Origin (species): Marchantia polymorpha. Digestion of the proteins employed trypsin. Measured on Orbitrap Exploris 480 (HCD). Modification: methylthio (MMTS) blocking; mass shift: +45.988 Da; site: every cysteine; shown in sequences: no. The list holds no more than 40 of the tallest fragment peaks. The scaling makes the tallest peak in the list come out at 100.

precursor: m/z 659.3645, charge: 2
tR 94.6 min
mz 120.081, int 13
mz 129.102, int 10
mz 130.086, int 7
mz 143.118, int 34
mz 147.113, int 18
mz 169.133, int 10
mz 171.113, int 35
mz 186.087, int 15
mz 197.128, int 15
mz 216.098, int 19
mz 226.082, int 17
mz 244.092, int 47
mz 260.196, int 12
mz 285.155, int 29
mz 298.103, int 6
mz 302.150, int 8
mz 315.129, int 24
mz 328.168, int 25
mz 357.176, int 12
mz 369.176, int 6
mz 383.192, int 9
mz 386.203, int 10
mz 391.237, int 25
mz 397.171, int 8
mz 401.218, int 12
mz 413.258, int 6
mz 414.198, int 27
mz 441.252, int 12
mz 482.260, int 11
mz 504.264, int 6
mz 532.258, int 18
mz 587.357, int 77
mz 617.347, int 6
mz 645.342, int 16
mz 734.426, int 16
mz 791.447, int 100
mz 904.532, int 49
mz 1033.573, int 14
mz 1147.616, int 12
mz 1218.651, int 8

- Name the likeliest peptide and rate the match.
  VANEIGFPVMIK [99%]

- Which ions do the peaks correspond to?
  {"791.45": "y(7)", "587.36": "y(5)", "904.53": "y(8)", "244.09": "int. NE", "171.11": "b(2)", "143.12": "a(2)", "285.16": "b(3)", "414.20": "b(4)", "391.24": "y(3)", "328.17": "int. PVM", "315.13": "int. ANE", "216.10": "int. NE-CO", "147.11": "y(1)", "226.08": "int. NE-H2O", "734.43": "y(6)", "186.09": "int. AN", "197.13": "int. PV", "1033.57": "y(9)", "120.08": "Imm-F", "1147.62": "y(10)", "260.20": "y(2)", "357.18": "int. NEI", "441.25": "int. PVMI", "401.22": "int. GFPV", "386.20": "a(4)", "129.10": "y(1)-H2O", "169.13": "int. PV-CO", "302.15": "int. GFP", "397.17": "b(4)-NH3", "1218.65": "y(11)", "130.09": "y(1)-NH3"}

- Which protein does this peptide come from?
  Biotin carboxylase (AXG93_669s1170, A0A176W9Z8), residues 244 to 255.

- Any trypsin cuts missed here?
  None present.

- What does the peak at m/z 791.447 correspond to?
  The signal at m/z 791.447 corresponds to y(7), namely the last 7 residues (GFPVMIK), charge 1+.